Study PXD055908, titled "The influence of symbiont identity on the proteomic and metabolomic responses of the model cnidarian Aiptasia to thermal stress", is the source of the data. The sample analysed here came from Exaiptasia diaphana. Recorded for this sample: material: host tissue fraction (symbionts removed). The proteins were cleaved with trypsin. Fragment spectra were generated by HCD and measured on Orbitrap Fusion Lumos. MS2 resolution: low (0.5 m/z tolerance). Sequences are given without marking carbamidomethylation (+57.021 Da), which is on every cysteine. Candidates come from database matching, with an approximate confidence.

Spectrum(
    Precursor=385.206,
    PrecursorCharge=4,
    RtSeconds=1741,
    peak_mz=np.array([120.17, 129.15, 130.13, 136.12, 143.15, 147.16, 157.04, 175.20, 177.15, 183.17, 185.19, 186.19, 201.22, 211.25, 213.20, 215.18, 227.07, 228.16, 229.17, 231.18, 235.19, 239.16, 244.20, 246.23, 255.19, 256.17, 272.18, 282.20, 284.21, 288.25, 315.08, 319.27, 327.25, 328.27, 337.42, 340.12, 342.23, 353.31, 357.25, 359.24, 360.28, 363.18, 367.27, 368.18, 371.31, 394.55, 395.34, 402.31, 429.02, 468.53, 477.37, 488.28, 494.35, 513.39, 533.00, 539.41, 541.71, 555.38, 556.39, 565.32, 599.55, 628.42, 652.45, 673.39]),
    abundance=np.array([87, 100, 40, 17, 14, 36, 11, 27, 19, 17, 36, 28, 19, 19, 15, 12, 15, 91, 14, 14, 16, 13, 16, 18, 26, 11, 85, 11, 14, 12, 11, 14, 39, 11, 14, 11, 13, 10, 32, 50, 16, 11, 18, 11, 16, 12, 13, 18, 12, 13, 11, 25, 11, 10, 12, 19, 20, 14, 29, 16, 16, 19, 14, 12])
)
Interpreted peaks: 175.20: y1+ +R; 359.24: y3+ +PS; 488.28: y4+ +E; 673.39: y6+ +GK; 337.42: y6++; 468.53: y8++ +FD; 541.71: y9++ +F; 599.55: y10++ +D; 213.20: b2+ +LV; 185.19: a2+; 120.17: immonium F; 360.28: y3+ isotope
Candidates, best first:
  LVKDFFDGKEPSR (0.99)
Mods: none; Elemental formula: C70H108N18O21; Monoisotopic mass: 1536.7936 Da; Matched intensity: 23%; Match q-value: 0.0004; Protein's organism: Exaiptasia diaphana; Order not shown by the fragments: L1-V2, F6-D7, G8-K9, P11-S12